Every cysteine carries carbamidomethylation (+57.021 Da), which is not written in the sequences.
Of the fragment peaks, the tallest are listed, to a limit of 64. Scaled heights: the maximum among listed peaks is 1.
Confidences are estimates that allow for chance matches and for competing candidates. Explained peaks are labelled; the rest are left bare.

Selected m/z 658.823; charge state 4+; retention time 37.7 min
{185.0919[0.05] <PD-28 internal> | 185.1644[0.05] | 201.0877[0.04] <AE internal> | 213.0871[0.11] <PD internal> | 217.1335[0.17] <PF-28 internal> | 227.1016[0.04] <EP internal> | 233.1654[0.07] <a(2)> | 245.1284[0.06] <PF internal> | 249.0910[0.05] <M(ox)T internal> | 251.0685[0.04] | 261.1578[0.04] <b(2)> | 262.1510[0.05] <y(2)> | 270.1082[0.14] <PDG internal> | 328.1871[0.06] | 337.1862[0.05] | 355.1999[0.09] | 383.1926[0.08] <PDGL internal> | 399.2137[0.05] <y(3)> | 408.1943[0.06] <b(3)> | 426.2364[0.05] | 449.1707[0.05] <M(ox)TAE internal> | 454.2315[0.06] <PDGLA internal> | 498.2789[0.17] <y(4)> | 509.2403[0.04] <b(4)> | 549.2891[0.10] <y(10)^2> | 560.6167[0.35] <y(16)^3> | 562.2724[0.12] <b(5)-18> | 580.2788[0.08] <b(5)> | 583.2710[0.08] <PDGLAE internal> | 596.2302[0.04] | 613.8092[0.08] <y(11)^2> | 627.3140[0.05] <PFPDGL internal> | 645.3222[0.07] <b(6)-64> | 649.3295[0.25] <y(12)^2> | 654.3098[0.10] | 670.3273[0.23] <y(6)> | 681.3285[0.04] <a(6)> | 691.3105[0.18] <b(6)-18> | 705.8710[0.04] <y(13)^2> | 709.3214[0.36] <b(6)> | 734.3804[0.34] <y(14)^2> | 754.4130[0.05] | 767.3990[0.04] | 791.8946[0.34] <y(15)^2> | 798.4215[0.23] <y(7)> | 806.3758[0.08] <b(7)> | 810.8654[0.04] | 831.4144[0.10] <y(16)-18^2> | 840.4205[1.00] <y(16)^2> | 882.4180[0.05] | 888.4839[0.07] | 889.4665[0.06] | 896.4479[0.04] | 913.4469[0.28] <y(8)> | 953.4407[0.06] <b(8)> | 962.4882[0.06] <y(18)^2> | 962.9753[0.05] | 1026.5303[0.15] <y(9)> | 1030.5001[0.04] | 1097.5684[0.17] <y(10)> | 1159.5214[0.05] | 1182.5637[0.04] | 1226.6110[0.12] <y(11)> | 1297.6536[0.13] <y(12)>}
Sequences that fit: {"LFM(ox)TAEPFPDGLAEAIDKGDVHSR": "near certain, 99%"}
PTMs: oxidation on M3 | Calculated monoisotopic mass: 2631.2639 Da | Explained intensity: 86% | Backbone bonds with an ion: 20 of 23 | Order taken from the database: L1-F2, G19-D20, S23-R24

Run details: Sample from Pocillopora acuta. Experimental condition: material: whole larvae (pool of 10); time: planula larva. Digested with trypsin. Data were collected with HCD fragmentation on Q Exactive HF.